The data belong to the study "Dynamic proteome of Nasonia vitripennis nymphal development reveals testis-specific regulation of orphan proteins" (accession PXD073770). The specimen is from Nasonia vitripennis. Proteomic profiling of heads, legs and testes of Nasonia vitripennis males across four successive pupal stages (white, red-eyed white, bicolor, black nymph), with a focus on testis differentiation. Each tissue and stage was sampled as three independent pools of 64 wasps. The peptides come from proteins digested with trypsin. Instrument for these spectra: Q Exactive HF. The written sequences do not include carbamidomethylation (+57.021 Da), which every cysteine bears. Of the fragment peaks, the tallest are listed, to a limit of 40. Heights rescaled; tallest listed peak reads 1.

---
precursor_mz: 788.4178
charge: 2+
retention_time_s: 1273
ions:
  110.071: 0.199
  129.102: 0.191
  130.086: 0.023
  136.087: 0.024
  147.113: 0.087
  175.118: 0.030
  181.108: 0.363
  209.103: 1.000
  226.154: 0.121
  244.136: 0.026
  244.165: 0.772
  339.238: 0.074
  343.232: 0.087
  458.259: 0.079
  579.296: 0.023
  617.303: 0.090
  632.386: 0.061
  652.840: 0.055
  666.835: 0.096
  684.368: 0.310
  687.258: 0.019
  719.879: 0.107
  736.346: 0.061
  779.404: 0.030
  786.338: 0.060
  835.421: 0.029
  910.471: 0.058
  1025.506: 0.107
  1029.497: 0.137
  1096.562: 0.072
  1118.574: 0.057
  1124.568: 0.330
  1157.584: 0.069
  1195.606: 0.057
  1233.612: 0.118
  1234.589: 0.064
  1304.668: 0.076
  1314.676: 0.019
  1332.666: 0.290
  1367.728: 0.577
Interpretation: HAPLKGHVYDDVPK [99%]
Formula: C72H110N20O20
Calculated monoisotopic mass: 1574.8205 Da
Share of listed intensity explained: 85%
Source protein: Enolase-phosphatase E1 (A0A7M7Q3N3)
Protein positions: 124-137
Organism: Nasonia vitripennis
Neutral mass: 1574.821 Da
Annotation: {"110.071": "imm H", "129.102": "y1-H2O+", "130.086": "y1-NH3+", "147.113": "y1+", "181.108": "a2+", "209.103": "b2+", "226.154": "y2-H2O+", "244.165": "y2+", "339.238": "internal-PLK", "343.232": "y3+", "458.259": "y4+", "579.296": "y10++", "617.303": "b11++", "632.386": "internal-PLKGHV", "666.835": "b12++", "684.368": "y12++", "719.879": "y13++", "736.346": "y6+", "779.404": "p-H2O++", "835.421": "y7+", "1029.497": "y9+", "1118.574": "b10+", "1157.584": "y10+", "1233.612": "b11+", "1304.668": "a12+", "1314.676": "b12-H2O+", "1332.666": "b12+", "1367.728": "y12+"}